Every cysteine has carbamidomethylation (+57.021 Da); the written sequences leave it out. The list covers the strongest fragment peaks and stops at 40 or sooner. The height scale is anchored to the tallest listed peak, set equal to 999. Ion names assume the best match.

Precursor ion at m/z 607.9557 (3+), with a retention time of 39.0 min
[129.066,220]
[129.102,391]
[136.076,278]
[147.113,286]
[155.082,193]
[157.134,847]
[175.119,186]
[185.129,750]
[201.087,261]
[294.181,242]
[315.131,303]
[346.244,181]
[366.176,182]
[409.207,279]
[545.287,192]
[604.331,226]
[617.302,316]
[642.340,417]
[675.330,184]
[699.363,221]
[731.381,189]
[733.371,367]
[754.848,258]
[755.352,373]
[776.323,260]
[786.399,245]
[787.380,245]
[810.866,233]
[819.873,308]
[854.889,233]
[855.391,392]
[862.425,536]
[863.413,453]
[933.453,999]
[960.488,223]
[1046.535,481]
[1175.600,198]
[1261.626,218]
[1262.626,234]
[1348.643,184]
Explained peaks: {"y1 +K": 147.113, "y3 +KA": 346.244, "y5 +EE": 604.331, "y6 +E": 733.371, "y8 +AE": 933.453, "y9 +L": 1046.535, "y11 +SQ": 1261.626, "y13^2 +CS": 754.848, "y15^2 +AE": 854.889, "b2 +IA": 185.129, "b7": 776.323, "y1-H2O": 129.102, "a2": 157.134, "int. AE": 201.087, "y13^2+i": 755.352, "y15^2+i": 855.391, "y11+i": 1262.626}
Shortlist:
  IAECSSQLAEEEEKAK (confident, 99%)
Elemental formula: C74H124N20O31S | Calculated mass: 1820.8462 Da | Matched intensity: 53% | Cleavages seen: 10 of 15 | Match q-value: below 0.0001 | Protein: Myosin-10 (Myh10, Q61879) | Species: Mus musculus | Residues the ladder does not order: C4-S5, S6-Q7, A9-E10, K14-A15

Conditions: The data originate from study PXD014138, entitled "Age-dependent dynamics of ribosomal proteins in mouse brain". Sample organism: Mus musculus. The study examines how ribosomal protein composition changes with age in mouse brain tissues (cerebellum, hippocampus, cortex) compared with liver. Monosomes and polysomes were isolated at juvenile, young adult and mature adult ages and their proteins quantified by LC-MS/MS. Only one run is present, which appears to be a spectral library acquisition. The protease here was trypsin. Acquired on Orbitrap Fusion.